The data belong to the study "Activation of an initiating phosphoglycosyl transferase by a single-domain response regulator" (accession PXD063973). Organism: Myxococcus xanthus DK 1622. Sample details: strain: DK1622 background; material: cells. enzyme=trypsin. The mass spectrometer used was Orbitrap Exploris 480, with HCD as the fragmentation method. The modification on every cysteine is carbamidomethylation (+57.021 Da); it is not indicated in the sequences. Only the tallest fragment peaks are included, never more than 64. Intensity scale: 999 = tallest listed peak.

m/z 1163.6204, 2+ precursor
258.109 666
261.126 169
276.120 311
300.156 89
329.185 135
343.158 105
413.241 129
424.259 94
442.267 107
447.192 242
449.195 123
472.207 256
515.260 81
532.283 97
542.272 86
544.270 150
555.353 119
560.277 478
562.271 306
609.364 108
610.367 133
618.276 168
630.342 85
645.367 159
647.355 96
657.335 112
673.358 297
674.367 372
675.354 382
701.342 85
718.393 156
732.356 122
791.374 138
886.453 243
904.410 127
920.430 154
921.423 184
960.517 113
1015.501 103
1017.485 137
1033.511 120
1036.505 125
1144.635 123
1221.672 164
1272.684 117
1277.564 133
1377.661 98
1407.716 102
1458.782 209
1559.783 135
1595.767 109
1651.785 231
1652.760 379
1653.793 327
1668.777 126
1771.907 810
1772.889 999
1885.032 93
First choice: LLLSQPDTGEQALEIAEMLVR
Chance of being right: 90%
Chemical formula: C101H172N26O34S; Calculated mass: 2325.2250 Da; Mass error: +0.5 ppm; Bond coverage: 8 of 20; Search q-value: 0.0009; Termini: one end was not made by the enzyme
Assigned peaks:
258.109 666 n/a
261.126 169 n/a
276.120 311 n/a
300.156 89 n/a
329.185 135 n/a
343.158 105 n/a
413.241 129 n/a
424.259 94 n/a
442.267 107 n/a
447.192 242 n/a
449.195 123 n/a
472.207 256 n/a
515.260 81 n/a
532.283 97 n/a
542.272 86 n/a
544.270 150 n/a
555.353 119 b5
560.277 478 n/a
562.271 306 n/a
609.364 108 n/a
610.367 133 n/a
618.276 168 n/a
630.342 85 n/a
645.367 159 n/a
647.355 96 y5
657.335 112 n/a
673.358 297 n/a
674.367 372 n/a
675.354 382 n/a
701.342 85 n/a
718.393 156 y6
732.356 122 n/a
791.374 138 n/a
886.453 243 y16++
904.410 127 n/a
920.430 154 n/a
921.423 184 n/a
960.517 113 y8
1015.501 103 n/a
1017.485 137 n/a
1033.511 120 n/a
1036.505 125 n/a
1144.635 123 y10
1221.672 164 n/a
1272.684 117 y11
1277.564 133 n/a
1377.661 98 n/a
1407.716 102 n/a
1458.782 209 y13
1559.783 135 y14
1595.767 109 n/a
1651.785 231 n/a
1652.760 379 n/a
1653.793 327 n/a
1668.777 126 n/a
1771.907 810 y16
1772.889 999 n/a
1885.032 93 n/a